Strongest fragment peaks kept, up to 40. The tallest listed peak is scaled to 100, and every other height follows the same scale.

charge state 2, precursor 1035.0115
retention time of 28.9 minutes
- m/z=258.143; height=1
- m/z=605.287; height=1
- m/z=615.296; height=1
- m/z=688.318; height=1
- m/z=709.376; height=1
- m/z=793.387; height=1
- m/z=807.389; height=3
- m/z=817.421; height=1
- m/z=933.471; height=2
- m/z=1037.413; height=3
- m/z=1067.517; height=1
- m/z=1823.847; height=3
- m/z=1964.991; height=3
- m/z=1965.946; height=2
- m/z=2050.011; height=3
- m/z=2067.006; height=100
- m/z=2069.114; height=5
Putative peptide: [Carbamidomethyl]-SLLDEHHISYVIDEDVK - outside chance, 35%
Observed mass: 2068.008 Da
Annotation:
y5+: 605.29
y7+: 817.42
y9+: 1067.52
b2+: 258.14
b5+: 615.30
b15+: 1823.85

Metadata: The material is from Mus musculus. Experimental condition: material: bone marrow myeloma cells; treatment: immunoprecipitation with anti-YBX1 antibody; extract: YBX1 immunoprecipitate, in-gel trypsin digest. The protease used was trypsin. The measurements used Q Exactive HF as the mass spectrometer and CID for fragmentation.